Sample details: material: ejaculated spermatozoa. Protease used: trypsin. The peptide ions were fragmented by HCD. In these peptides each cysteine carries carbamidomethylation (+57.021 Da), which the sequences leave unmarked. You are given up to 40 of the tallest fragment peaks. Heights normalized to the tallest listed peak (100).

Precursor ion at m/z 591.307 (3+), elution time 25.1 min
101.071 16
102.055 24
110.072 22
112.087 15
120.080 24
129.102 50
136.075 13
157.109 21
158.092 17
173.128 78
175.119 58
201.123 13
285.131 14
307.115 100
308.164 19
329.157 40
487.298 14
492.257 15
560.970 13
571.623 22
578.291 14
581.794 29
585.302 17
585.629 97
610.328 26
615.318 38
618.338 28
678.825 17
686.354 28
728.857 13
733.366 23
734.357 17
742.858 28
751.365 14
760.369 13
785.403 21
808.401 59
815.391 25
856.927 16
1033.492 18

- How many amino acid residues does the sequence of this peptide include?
  Residues: 14.

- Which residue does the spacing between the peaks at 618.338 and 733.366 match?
  Gap of 115.028 observed, consistent with residue mass 115.027 for aspartate (D).

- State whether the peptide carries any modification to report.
  No modification to report.

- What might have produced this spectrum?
  RPNIELCRDMAQLR, confident, 99%

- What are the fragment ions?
  175.119 y1 +R
487.298 y4 +AQL
618.338 y5 +M
733.366 y6 +D
581.794 y9²⁺ +LCR
808.401 y13²⁺
610.328 b5
678.825 b11²⁺
742.858 b12²⁺ +Q
157.109 y1-H2O
158.092 y1-NH3
751.365 y12-NH3²⁺
585.302 prec-H2O³⁺
585.629 prec-NH3³⁺
101.071 immonium Q
102.055 immonium E
112.087 immonium R-NH3

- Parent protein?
  Tektin-3 (TEKT3, Q9BXF9), residues 406 to 419.